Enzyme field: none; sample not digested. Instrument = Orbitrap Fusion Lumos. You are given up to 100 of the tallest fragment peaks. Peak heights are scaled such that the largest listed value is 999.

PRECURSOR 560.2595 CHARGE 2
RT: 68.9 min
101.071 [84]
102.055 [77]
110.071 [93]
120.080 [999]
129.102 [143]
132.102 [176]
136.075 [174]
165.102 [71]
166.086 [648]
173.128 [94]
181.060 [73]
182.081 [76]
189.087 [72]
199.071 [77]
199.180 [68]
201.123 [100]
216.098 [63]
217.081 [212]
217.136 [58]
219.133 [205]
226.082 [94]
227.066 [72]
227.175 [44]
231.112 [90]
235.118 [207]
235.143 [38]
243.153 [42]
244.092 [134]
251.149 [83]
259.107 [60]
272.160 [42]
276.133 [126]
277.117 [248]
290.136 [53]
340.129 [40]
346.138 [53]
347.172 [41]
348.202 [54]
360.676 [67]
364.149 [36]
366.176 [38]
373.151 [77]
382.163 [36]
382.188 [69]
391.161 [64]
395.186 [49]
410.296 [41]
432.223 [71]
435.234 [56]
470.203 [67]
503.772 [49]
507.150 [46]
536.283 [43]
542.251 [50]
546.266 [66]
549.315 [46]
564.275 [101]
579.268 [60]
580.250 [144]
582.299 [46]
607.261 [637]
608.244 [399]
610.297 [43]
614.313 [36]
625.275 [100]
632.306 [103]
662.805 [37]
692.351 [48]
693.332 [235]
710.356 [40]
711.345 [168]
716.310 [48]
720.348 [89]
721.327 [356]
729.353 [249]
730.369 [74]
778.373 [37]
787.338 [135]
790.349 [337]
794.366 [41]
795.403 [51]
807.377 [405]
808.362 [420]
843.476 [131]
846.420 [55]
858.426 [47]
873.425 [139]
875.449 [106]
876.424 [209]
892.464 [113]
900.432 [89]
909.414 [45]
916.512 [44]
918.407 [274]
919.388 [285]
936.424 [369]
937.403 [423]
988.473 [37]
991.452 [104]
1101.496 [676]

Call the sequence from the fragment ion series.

The precursor at m/z 560.2595, charge 2+, has a neutral mass of 1118.504 Da.

y series, C-terminal end first, starting from the mass of water plus a proton (19.018):
y1 166.086: +147.068 = F
y3 382.163: +216.077 = a gap that fits D + T, or E + S (order open)
y5 632.306: +250.143 = a gap that fits H + L/I (order open)
y6 729.353: +97.047 = P
y7 876.424: +147.071 = F
y8 991.452: +115.028 = D
Remaining mass between the last y ion and MH+: 128.06 = Q

b series from the N-terminal end, starting value H+ (1.007):
b2 244.092: +243.085 = a gap that fits D + Q, or E + N, or G + W (order open)
b3 391.161: +147.069 = F
b5 625.275: +234.114 = a gap that fits A + Y, or F + S, or H + P (order open)

b 625.275 plus y 632.306 differs from the neutral mass plus two protons by 137.06 = H
b 625.275 plus y 382.163 differs from the neutral mass plus two protons by 113.08 = L/I

So far the sequence reads QDFPHL(216.077 Da)F, with masses in place of the unread parts. Leu and Ile weigh the same, so both are written L.

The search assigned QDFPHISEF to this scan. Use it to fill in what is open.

216.077: SE, 216.075 by calculation
Whole peptide: calculated 1118.503 Da, measured 1118.504.

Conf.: 99%
Ions assigned: 120.080 -> immonium F | 166.086 -> y1 | 607.261 -> b5-H2O | 937.403 -> b8-NH3 | 808.362 -> b7-NH3 | 807.377 -> b7-H2O | 608.244 -> b5-NH3 | 936.424 -> b8-H2O | 721.327 -> b6-NH3 | 729.353 -> y6 | 277.117 -> y2-H2O | 217.081 -> int SE | 876.424 -> y7 | 235.118 -> int PH | 711.345 -> y6-H2O | 244.092 -> b2 | 991.452 -> y8 | 632.306 -> y5 | 564.275 -> int PHISE | 201.123 -> int IS | 625.275 -> b5 | 226.082 -> b2-H2O | 173.128 -> int IS-CO | 110.071 -> immonium H | 720.348 -> b6-H2O | 101.071 -> a1 | 251.149 -> int HI | 373.151 -> b3-H2O | 102.055 -> immonium E | 199.071 -> int SE-H2O | 189.087 -> int SE-CO | 227.066 -> b2-NH3 | 382.188 -> int FPH | 360.676 -> b6-H2O^2 | 470.203 -> b4-H2O | 391.161 -> b3 | 216.098 -> a2 | 435.234 -> int PHIS | 348.202 -> int PHI | 858.426 -> y7-H2O | 364.149 -> y3-H2O | 382.163 -> y3